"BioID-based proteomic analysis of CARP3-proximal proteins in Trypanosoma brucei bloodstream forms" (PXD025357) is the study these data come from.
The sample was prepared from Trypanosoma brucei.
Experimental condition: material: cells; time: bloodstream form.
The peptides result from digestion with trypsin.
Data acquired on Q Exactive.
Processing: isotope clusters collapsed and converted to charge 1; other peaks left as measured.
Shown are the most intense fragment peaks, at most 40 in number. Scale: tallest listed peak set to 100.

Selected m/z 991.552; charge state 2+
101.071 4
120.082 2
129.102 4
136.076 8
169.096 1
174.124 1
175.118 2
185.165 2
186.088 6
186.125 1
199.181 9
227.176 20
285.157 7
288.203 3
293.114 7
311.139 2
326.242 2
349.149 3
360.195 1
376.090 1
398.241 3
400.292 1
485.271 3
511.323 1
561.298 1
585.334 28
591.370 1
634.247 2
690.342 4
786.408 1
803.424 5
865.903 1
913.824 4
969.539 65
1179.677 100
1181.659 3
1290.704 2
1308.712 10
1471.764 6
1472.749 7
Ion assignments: 175.12 = y1 +R, 288.20 = y2 +I, 585.33 = y5 +PAE, 969.54 = y9, 485.27 = y9^2+, 1179.68 = y11 +PI, 1308.71 = y12 +E, 1471.76 = y13 +Y, 227.18 = b2 +IL, 326.24 = b3 +V, 511.32 = b5 +GQ, 803.42 = b7 +YE, 1290.70 = y12-H2O, 786.41 = b7-NH3, 199.18 = a2, 169.10 = internal-PA, 186.09 = internal-GQ, 285.16 = internal-VGQ, 293.11 = internal-YE, 349.15 = internal-GQY, 398.24 = internal-LVGQ, 101.07 = immonium Q, 136.08 = immonium Y
Proposed peptide: ILVGQYEPIPSTVPAEIR, 0.99
Matched intensity: 89% | Bond coverage: 9 of 17 | Protein match: non-specific serine/threonine protein kinase (Tb03.3K10.210, Q57V67)